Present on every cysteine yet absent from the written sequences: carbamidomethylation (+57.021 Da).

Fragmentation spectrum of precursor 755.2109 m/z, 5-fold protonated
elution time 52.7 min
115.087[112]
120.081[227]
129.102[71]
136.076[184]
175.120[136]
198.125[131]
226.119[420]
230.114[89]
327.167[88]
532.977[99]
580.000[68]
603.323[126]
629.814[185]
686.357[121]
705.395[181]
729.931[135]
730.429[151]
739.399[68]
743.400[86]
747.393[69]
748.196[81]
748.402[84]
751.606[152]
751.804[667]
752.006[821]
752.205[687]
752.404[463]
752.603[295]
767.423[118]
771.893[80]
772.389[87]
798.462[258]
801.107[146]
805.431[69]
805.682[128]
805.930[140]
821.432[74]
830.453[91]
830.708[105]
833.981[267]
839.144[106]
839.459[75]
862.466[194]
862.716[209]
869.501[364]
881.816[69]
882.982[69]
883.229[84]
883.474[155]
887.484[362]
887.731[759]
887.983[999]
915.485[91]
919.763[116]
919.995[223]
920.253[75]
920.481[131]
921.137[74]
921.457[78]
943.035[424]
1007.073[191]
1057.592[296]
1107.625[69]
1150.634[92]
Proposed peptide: PQTQVSRANFELTSVTQFAAHQENKRLVGFVIR
Conf.: 90%
Close rivals: none
PTMs: none; Monoisotopic mass: 3770.9969 Da; Precursor error: +5.6 ppm; Intensity explained: 53%; Source protein: DCC-interacting protein 13-beta (APPL2, Q8NEU8); Residues: 549-581; Residues whose order the peaks leave open: P1-Q2, Q4-F10, S14-V15, Q22-I32
Peak assignments:
y1: 175.120
y12^2+: 729.931
y13^2+: 798.462
y14^2+: 833.981
y15^2+: 869.501
y15^3+: 580.000
y16^2+: 943.035
y17^2+: 1007.073
y18^2+: 1057.592
y18^3+: 705.395
y20^2+: 1150.634
y20^3+: 767.423
y21^3+: 801.107
y23^3+: 881.816
b2: 226.119
b3: 327.167
b11^2+: 629.814
b12^2+: 686.357
a2: 198.125
prec-18^5+: 751.606
prec-17^5+: 751.804
imm F: 120.081
y12^2+ 13C: 730.429
prec-17^5+ 13C: 752.006
prec-17^5+ 13C2: 752.205
prec-17^5+ 13C3: 752.404

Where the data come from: Sample species: Homo sapiens. Method used for fragmentation: HCD.